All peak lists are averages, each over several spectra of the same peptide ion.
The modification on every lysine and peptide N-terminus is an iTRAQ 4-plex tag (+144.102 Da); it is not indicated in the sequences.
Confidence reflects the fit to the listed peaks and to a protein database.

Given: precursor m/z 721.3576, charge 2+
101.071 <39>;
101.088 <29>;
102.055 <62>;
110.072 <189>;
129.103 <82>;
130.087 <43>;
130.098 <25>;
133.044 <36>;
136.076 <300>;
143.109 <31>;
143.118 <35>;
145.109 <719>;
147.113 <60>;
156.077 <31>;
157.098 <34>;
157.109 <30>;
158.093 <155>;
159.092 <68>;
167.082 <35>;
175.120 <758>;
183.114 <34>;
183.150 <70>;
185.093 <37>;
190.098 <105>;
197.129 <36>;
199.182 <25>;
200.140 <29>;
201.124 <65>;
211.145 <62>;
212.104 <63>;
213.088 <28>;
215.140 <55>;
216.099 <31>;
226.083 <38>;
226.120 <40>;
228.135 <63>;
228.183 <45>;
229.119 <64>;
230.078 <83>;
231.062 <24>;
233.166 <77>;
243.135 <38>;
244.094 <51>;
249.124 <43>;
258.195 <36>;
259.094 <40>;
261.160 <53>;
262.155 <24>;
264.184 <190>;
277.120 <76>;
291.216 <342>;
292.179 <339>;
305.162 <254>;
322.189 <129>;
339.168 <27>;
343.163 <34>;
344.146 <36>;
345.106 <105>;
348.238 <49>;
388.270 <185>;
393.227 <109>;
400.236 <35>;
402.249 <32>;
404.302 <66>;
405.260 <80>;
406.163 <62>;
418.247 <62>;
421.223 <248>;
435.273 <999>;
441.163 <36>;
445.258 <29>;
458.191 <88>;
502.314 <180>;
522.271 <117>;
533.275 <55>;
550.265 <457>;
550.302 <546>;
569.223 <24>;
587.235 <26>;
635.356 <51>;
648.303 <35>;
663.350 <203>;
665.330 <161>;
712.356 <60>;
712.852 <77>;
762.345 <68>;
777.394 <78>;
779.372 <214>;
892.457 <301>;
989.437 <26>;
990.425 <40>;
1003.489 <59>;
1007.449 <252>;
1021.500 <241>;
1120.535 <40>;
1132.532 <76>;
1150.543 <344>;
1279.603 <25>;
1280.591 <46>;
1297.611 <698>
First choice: FEELNDDLFR - 0.99
Modifications: only the fixed ones; Formula: C62[13C]3H96N15[15N]O21; Explained intensity: 69%; Residues whose order the peaks leave open: none
Fragment ions:
  102.055 imm(E)
  145.109 cleaved tag
  157.109 y1-H2O
  158.093 y1-NH3
  175.120 y1
  200.140 int LN-CO
  201.124 int DL-CO
  215.140 int EL-CO
  228.135 int LN
  229.119 int DL
  230.078 int ND
  231.062 int DD
  233.166 int LF-CO
  243.135 int EL
  259.094 int EE
  261.160 int LF
  264.184 a1
  292.179 b1
  305.162 y2-NH3
  322.189 y2
  343.163 int LND
  344.146 int DDL
  345.106 int NDD
  393.227 a2
  418.247 y3-NH3
  421.223 b2
  435.273 y3
  458.191 int LNDD
  522.271 a3
  533.275 y4-NH3
  550.265 b3
  550.302 y4
  635.356 a4
  648.303 y5-NH3
  663.350 b4
  665.330 y5
  712.356 prec-H2O++
  712.852 prec-NH3++
  762.345 y6-NH3
  777.394 b5
  779.372 y6
  892.457 y7
  989.437 b7-H2O
  990.425 b7-NH3
  1003.489 y8-H2O
  1007.449 b7
  1021.500 y8
  1120.535 b8
  1132.532 y9-H2O
  1150.543 y9

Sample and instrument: The sample was prepared from Plasmodium falciparum. Ions fragmented via HCD.